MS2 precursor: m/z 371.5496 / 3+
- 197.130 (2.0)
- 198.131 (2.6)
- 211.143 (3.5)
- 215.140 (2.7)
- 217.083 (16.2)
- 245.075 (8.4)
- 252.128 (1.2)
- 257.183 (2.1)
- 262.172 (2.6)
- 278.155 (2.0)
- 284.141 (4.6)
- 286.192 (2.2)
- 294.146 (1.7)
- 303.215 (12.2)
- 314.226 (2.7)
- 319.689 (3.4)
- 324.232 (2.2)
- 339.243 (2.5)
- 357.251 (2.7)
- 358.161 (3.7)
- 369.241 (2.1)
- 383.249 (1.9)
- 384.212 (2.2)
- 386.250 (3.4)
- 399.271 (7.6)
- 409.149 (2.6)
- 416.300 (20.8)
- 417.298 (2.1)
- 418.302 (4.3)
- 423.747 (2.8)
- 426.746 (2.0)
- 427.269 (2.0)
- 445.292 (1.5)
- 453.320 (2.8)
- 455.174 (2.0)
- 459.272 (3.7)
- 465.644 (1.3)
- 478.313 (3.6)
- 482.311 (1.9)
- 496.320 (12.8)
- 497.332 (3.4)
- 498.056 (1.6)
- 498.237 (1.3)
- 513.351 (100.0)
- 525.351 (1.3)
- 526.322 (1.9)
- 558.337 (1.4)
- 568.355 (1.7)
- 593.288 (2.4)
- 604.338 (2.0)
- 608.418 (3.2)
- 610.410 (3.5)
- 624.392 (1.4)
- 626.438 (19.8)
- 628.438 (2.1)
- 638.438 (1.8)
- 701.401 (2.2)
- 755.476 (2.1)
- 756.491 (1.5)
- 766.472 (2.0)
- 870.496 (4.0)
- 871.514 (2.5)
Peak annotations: {"int. LP": 211.14, "a2": 215.14, "int. DE-CO": 217.08, "int. DE": 245.08, "y4++": 257.18, "y2-NH3": 286.19, "y2": 303.22, "int. PLK": 339.24, "b3": 358.16, "y6-H2O++": 369.24, "y3-NH3": 399.27, "y3": 416.30, "y7-H2O++": 426.75, "y4-NH3": 496.32, "y4": 513.35, "y5": 626.44, "y6": 755.48, "y7": 870.50}
Candidate: EIDELPLKR
How sure: almost certain, 99%
PTMs: none; Molecular formula: C49H85N13O16; Calculated mass: 1111.6237 Da; Bonds covered: 6 of 8; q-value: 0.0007; Source protein: Beta-xylanase (Cthe_2590, A3DIL1); Residues: 631-639; Species: Acetivibrio thermocellus; Order not shown by the fragments: E1-I2, K8-R9

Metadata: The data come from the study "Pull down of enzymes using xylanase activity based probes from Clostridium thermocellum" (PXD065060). Species: Acetivibrio thermocellus DSM 2360. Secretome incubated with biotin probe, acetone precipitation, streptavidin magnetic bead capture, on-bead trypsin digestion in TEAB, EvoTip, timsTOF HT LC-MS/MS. Conditions of this sample: strain: DSM 2360; material: secretome; medium: MTC medium with cellobiose. The sample was digested using trypsin. Mass spectrometer: timsTOF HT.